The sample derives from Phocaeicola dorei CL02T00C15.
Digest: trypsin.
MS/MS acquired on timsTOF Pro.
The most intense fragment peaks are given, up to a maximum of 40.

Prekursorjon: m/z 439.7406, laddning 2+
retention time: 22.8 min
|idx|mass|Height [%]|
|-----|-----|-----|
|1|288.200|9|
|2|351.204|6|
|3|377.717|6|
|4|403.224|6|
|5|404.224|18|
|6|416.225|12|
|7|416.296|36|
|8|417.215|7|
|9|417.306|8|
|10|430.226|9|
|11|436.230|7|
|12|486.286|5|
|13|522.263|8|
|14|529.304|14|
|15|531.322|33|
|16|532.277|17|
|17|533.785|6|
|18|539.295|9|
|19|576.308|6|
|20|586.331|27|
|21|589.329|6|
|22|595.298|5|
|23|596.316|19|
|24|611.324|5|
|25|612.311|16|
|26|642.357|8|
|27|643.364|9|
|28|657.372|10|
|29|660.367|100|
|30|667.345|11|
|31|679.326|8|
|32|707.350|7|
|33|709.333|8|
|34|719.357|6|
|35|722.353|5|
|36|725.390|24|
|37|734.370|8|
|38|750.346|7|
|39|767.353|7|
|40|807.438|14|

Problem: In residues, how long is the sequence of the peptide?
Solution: Its length is 7 residues.

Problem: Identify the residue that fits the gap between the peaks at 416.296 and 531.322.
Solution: The gap amounts to 115.026; the matching residue is aspartate (D) at residue mass 115.027.

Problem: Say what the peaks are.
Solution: 416.296 (y3), 531.322 (y4), 660.367 (y5), 807.438 (y6), 404.224 (y6(2+)), 642.357 (y5-H2O)

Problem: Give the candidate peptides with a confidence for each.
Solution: AFEDIRK [0.95]

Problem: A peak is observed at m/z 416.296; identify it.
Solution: Ion y3 is the peak at m/z 416.296: the last 3 residues (IRK), charge 1+.

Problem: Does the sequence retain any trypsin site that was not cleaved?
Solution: Uncut after R6; total 1.

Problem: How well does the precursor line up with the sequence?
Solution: Theoretical m/z 439.7402; mass error +1.0 ppm.

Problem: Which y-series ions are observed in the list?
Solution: y3, y4, y5 and y6.